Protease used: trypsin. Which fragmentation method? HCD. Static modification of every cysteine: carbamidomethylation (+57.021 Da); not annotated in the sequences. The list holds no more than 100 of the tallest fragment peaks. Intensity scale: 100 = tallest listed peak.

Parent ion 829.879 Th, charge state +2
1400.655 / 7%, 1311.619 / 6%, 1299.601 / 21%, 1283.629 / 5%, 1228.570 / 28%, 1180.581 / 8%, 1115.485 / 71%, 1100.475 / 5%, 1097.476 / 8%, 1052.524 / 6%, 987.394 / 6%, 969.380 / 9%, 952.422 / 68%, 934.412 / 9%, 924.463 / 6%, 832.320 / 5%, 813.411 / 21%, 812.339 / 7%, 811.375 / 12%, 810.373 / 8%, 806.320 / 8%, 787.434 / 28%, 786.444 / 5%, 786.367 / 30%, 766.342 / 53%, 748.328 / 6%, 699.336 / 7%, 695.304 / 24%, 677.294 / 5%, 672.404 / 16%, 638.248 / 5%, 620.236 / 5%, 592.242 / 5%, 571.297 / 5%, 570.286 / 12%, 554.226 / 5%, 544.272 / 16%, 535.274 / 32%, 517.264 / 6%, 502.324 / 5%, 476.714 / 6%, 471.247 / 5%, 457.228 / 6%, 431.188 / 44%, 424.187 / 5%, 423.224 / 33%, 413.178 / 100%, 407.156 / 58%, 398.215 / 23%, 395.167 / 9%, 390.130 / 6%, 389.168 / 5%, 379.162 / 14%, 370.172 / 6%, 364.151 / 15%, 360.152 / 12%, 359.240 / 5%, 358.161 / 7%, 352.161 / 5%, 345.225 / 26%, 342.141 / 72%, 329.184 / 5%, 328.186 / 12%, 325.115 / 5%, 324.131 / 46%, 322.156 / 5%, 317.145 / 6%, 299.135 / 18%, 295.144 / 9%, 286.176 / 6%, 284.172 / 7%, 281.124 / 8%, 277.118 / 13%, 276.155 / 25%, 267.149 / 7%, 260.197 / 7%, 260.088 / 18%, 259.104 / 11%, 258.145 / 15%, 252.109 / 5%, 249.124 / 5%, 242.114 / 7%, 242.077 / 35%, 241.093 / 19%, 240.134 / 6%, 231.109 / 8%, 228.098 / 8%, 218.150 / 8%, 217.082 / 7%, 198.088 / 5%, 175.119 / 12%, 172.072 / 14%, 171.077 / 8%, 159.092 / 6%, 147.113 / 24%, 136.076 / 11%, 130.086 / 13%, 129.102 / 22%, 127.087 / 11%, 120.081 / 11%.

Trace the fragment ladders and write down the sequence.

The 2+ precursor at m/z 829.879 corresponds to a neutral mass of 1657.743 Da.

y-ion series, C-terminus onward, starting at 19.018 (water plus a proton):
y1 147.113: +128.095 = K
y2 284.172: +137.059 = H
y? 398.215: +114.043 = a mass that would fit N, or G + G
y? 535.274: +137.059 = H
y? 695.304: +160.030 = C(+57.02)
y? 766.342: +71.038 = A
y? 952.422: +186.080 = W
y? 1115.485: +163.063 = Y
y? 1228.570: +113.085 = L/I
y? 1299.601: +71.031 = A
y? 1400.655: +101.054 = T
Delta (MH+ - last y): 258.10 = a mass that would fit E + E

Reading the b ions from the N-terminus, with a proton (1.007) as the start:
b2 172.072: +171.065 = tentatively G + N, order unknown
b3 259.104: +87.032 = S
b4 360.152: +101.048 = T
b5 431.188: +71.036 = A
b6 544.272: +113.084 = L/I

Result: {171.065}STALYWACH{114.043}HK, incomplete where a mass is shown. L = Leu or Ile.

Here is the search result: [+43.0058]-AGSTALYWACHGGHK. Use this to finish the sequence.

171.065: [+43.0058]-AG, 171.064 by calculation
114.043: GG, 114.043 by calculation
Whole peptide: calculated 1657.742 Da, measured 1657.743.

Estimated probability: 99%
Peak identities: b5-H2O (413.178) | b4-H2O (342.141) | y9 (1115.485) | y8 (952.422) | y7 (766.342) | b5 (431.188) | y5 (535.274) | y10 (1228.570) | y1 (147.113) | y6 (695.304) | y4 (398.215) | y1-H2O (129.102) | y11 (1299.601) | b3-H2O (241.093) | b6 (544.272) | b2 (172.072) | y1-NH3 (130.086) | b4 (360.152) | b3 (259.104) | imm. Y (136.076) | a3 (231.109) | y2 (284.172) | y12 (1400.655) | internal GSTA (317.145) | internal TAL (286.176) | imm. W (159.092) | y8²⁺ (476.714) | internal HGG (252.109) | internal HGGH (389.168)